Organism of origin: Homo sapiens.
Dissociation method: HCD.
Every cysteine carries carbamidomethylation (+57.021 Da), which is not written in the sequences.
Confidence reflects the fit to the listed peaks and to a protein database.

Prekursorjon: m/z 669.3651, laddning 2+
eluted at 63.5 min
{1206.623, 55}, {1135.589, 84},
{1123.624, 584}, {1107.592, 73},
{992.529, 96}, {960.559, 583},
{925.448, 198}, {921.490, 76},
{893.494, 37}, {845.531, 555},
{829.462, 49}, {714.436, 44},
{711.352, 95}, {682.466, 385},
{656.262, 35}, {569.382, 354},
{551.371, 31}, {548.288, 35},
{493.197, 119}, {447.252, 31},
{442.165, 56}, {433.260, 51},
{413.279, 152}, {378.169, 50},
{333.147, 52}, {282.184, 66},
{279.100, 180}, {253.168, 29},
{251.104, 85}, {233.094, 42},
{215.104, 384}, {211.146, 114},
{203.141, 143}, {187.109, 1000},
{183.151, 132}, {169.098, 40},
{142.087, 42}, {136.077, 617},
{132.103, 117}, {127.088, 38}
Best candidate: DVYDYLRPIAL, probability 99%
PTMs: none
Elemental formula: C63H96N14O18
Calculated mass: 1336.7027 Da
Share of listed intensity explained: 90%
Organism: Homo sapiens
Residues whose order the peaks leave open: D1-V2, P8-I9
Explained peaks: 132.103 -> y1, 136.077 -> imm. Y, 183.151 -> PI-CO internal, 187.109 -> a2, 203.141 -> y2, 211.146 -> PI internal, 215.104 -> b2, 251.104 -> YD-CO internal, 279.100 -> YD internal, 282.184 -> PIA internal, 378.169 -> b3, 413.279 -> y4, 433.260 -> YLR internal, 442.165 -> YDY internal, 493.197 -> b4, 548.288 -> DYLR internal, 569.382 -> y5, 656.262 -> b5, 682.466 -> y6, 845.531 -> y7, 925.448 -> b7, 960.559 -> y8, 1107.592 -> a9, 1123.624 -> y9, 1135.589 -> b9, 1206.623 -> b10